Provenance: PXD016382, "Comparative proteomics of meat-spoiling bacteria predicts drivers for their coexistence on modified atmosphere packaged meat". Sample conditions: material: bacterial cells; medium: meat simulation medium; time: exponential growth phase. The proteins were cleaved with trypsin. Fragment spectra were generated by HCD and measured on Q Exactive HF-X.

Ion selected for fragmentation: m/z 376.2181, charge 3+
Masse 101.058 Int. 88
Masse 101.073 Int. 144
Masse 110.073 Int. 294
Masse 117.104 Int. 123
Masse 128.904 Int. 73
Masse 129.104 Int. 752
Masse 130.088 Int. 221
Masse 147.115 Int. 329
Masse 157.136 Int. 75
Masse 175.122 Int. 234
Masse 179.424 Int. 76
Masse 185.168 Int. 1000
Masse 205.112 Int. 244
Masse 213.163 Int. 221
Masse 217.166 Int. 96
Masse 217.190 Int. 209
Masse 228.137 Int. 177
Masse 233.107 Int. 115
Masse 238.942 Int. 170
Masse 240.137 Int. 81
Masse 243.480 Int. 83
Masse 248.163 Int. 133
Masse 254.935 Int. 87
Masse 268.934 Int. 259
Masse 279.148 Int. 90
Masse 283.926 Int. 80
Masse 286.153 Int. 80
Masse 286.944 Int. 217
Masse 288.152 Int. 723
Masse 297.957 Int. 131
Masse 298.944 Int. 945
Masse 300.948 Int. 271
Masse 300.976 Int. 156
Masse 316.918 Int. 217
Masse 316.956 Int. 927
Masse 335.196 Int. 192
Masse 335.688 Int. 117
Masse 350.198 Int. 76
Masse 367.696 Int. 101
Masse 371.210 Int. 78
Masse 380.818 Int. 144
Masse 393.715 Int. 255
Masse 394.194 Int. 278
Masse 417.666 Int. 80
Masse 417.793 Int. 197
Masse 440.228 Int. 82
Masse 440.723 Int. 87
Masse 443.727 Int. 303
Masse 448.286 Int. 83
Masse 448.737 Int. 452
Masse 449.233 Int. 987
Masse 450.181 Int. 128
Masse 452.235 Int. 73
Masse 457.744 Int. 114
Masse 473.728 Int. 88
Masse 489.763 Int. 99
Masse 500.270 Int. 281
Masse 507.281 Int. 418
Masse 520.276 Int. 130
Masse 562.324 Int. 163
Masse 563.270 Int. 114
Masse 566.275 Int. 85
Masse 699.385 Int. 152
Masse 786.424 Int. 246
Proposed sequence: LVQSHNISTK - 99%
Calculated monoisotopic mass: 1125.6142 Da
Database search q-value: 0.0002
Source protein: Cadmium-translocating P-type ATPase (cadA, A0ABS7V426)
Residues: 575-584
Order taken from the database: none
Matched peaks: 101.073 Q immonium, 110.073 H immonium, 129.104 y1-H2O, 130.088 y1-NH3, 147.115 y1, 185.168 a2, 213.163 b2, 248.163 y2, 335.196 y3, 350.198 y6(2+), 393.715 y7(2+), 448.286 y4, 448.737 y8-H2O(2+), 449.233 y8-NH3(2+), 457.744 y8(2+), 507.281 y9(2+), 562.324 y5, 699.385 y6, 786.424 y7